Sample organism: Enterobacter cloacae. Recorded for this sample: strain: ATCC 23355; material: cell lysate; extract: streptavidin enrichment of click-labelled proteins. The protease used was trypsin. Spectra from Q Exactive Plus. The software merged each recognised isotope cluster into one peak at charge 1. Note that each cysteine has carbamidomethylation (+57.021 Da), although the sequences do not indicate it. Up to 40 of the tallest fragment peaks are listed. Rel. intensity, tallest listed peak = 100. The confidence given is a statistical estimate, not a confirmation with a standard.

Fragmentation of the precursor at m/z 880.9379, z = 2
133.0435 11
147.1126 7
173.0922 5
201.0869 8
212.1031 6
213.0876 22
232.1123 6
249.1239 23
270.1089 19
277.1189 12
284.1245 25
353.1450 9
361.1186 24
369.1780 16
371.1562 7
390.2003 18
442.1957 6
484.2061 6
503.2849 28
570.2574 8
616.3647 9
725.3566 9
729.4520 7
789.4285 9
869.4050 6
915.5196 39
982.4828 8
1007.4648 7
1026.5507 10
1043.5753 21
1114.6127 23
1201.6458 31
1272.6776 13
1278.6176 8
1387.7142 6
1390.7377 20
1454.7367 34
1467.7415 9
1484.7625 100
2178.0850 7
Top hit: FEPDASAQGELILNEK
Assignment confidence: 0.99
Modifications: none | Chemical formula: C77H121N19O28 | Monoisotopic mass: 1759.8628 Da | Share of listed intensity explained: 65% | Observed mass: 1759.861 Da | Order not fixed by the main ion series: F1-E2, G9-E10, N14-E15
Peak annotations: 1484.76 (y14), 915.52 (y8), 1201.65 (y11), 503.28 (y4), 284.12 (int(PDA)), 249.12 (a2), 1114.61 (y10), 213.09 (int(PD)), 1043.58 (y9), 390.20 (y3), 1272.68 (y12), 277.12 (b2), 1026.55 (y9-NH3), 616.36 (y5), 570.26 (int(PDASAQ)), 371.16 (int(PDAS)), 147.11 (y1), 729.45 (y6), 442.20 (int(PDASA)), 1387.71 (y13)